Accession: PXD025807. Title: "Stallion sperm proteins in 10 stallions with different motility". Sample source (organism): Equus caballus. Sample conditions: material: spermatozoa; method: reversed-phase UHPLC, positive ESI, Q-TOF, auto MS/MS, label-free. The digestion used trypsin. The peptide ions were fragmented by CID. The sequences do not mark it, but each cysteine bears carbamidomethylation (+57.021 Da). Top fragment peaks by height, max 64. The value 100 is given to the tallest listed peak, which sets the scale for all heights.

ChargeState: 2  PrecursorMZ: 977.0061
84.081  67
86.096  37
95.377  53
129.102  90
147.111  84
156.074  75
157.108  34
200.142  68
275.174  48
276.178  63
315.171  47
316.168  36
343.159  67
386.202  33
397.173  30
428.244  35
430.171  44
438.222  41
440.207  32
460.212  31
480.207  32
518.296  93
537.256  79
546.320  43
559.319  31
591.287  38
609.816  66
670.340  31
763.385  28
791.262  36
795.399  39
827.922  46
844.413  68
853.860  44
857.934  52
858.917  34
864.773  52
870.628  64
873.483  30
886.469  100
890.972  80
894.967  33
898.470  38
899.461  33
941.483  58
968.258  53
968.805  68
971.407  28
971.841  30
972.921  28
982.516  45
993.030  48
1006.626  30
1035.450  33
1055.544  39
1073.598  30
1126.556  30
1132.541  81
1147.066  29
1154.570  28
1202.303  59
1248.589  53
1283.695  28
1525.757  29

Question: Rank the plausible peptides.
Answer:
  AKDINQEVYNFLATAGAK (0.99)

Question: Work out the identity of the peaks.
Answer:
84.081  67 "immonium K-NH3"
86.096  37 "immonium L/I"
95.377  53 "?"
129.102  90 "y(1)-H2O"
147.111  84 "y(1)"
156.074  75 "?"
157.108  34 "?"
200.142  68 "b(2)"
275.174  48 "y(3)"
276.178  63 "?"
315.171  47 "b(3)"
316.168  36 "?"
343.159  67 "internal DIN"
386.202  33 "?"
397.173  30 "?"
428.244  35 "b(4)"
430.171  44 "?"
438.222  41 "?"
440.207  32 "?"
460.212  31 "?"
480.207  32 "?"
518.296  93 "y(6)"
537.256  79 "?"
546.320  43 "?"
559.319  31 "?"
591.287  38 "?"
609.816  66 "?"
670.340  31 "b(6)"
763.385  28 "y(14)^2+"
791.262  36 "?"
795.399  39 "b(14)-H2O^2+"
827.922  46 "?"
844.413  68 "?"
853.860  44 "?"
857.934  52 "?"
858.917  34 "?"
864.773  52 "?"
870.628  64 "?"
873.483  30 "?"
886.469  100 "?"
890.972  80 "?"
894.967  33 "b(17)-H2O^2+"
898.470  38 "b(8)"
899.461  33 "?"
941.483  58 "y(17)^2+"
968.258  53 "?"
968.805  68 "?"
971.407  28 "?"
971.841  30 "?"
972.921  28 "?"
982.516  45 "?"
993.030  48 "?"
1006.626  30 "?"
1035.450  33 "?"
1055.544  39 "y(10)"
1073.598  30 "?"
1126.556  30 "?"
1132.541  81 "?"
1147.066  29 "?"
1154.570  28 "?"
1202.303  59 "?"
1248.589  53 "?"
1283.695  28 "?"
1525.757  29 "y(14)"

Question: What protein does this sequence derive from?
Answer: Aconitate hydratase, mitochondrial (ACO2, A0A9L0RDF4), residues 174 to 191.

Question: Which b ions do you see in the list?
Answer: b2, b3, b4, b6 and b8.

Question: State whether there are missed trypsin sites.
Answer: The number of missed sites is 1: after K2.

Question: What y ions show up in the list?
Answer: y1, y3, y6, y10, y14 and y17.